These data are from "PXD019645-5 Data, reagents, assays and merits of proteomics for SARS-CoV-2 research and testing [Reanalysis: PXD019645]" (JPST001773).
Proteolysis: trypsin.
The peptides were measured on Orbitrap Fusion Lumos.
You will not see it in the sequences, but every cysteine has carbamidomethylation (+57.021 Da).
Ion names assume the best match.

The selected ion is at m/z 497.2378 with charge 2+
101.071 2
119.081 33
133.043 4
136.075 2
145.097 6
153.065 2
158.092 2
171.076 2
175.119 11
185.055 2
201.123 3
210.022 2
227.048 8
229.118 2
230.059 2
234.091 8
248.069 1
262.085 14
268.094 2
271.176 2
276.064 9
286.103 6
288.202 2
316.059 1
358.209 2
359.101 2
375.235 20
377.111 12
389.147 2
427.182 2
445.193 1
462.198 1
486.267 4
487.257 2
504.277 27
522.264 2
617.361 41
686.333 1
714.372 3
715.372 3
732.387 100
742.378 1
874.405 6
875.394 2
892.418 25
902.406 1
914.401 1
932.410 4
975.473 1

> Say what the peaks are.
y1 +R	175.119
y2 +I	288.202
y4 +SE	504.277
y5 +L	617.361
y6 +D	732.387
b2 +M[Oxidation]N	262.085
b3 +D	377.111
y1-NH3	158.092
y2-NH3	271.176
y4-H2O	486.267
y6-H2O	714.372
b3-H2O	359.101
a2	234.091
internal LS	201.123
internal DL	229.118
internal DLSE	445.193

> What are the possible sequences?
M[Oxidation]NDLSEIR, fairly high, 95%

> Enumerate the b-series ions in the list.
b2 and b3.